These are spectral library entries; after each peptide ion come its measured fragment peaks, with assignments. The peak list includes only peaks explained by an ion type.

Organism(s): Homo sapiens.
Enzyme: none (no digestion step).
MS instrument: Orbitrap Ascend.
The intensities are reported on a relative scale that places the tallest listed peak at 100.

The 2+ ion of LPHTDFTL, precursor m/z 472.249
pk 110.071 11 "H immonium"
pk 120.081 22 "F immonium"
pk 132.102 54 "y_1"
pk 183.150 4 "a_2"
pk 207.124 5 "PH-CO internal"
pk 211.144 6 "b_2"
pk 215.139 9 "y_2-H2O"
pk 233.150 35 "y_2"
pk 235.119 30 "PH internal"
pk 239.114 13 "HT internal"
pk 282.643 3 "b_5^2"
pk 330.193 6 "b_3-H2O"
pk 336.132 3 "HTD-H2O internal"
pk 336.167 8 "PHT internal"
pk 348.203 11 "b_3"
pk 354.141 15 "HTD internal"
pk 362.208 3 "y_3-H2O"
pk 449.251 6 "b_4"
pk 451.194 28 "PHTD internal"
pk 501.210 13 "HTDF internal"
pk 546.267 8 "b_5-H2O"
pk 564.278 20 "b_5"
pk 578.281 4 "y_5-H2O"
pk 598.263 29 "PHTDF internal"
pk 683.352 55 "a_6"
pk 693.336 28 "b_6-H2O"
pk 699.311 27 "PHTDFT internal"
pk 711.346 77 "b_6"
pk 715.342 26 "y_6-H2O"
pk 784.399 32 "a_7"
pk 794.384 100 "b_7-H2O"
pk 812.394 87 "b_7"
pk 830.404 10 "y_7"
Confidence in the match: almost certain, 99%

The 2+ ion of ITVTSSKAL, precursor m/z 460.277
pk 132.102 50 "y_1"
pk 187.144 55 "a_2"
pk 197.128 40 "b_2-H2O"
pk 201.124 13 "y_4-NH3^2"
pk 215.139 47 "b_2"
pk 296.197 16 "b_3-H2O"
pk 331.233 17 "y_3"
pk 404.213 11 "TSSK internal"
pk 418.266 12 "y_4"
pk 505.297 33 "y_5"
pk 606.346 100 "y_6"
pk 687.403 13 "y_7-H2O"
pk 705.415 95 "y_7"
pk 788.450 13 "b_8"
pk 806.464 63 "y_8"
Confidence in the match: almost certain, 99%

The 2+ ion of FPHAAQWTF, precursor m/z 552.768
pk 110.072 10 "H immonium"
pk 120.081 100 "F immonium"
pk 159.092 16 "W immonium"
pk 166.086 25 "y_1"
pk 217.134 7 "a_2"
pk 245.129 10 "b_2"
pk 267.134 20 "y_2"
pk 408.198 7 "HAAQ internal"
pk 524.262 8 "b_5"
pk 652.320 17 "b_6"
pk 810.400 7 "a_7"
pk 838.401 34 "b_7"
pk 921.444 11 "b_8-H2O"
pk 939.448 17 "b_8"
Confidence in the match: almost certain, 99%

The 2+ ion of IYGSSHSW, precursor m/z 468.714
pk 110.071 14 "H immonium"
pk 136.076 62 "Y immonium"
pk 225.098 8 "SH internal"
pk 249.160 71 "a_2"
pk 277.155 5 "b_2"
pk 369.152 14 "GSSH internal"
pk 429.189 17 "y_3"
pk 516.221 7 "y_4"
pk 642.263 31 "y_6-H2O"
pk 660.274 100 "y_6"
pk 805.324 10 "y_7-H2O"
pk 823.337 78 "y_7"
Confidence in the match: almost certain, 99%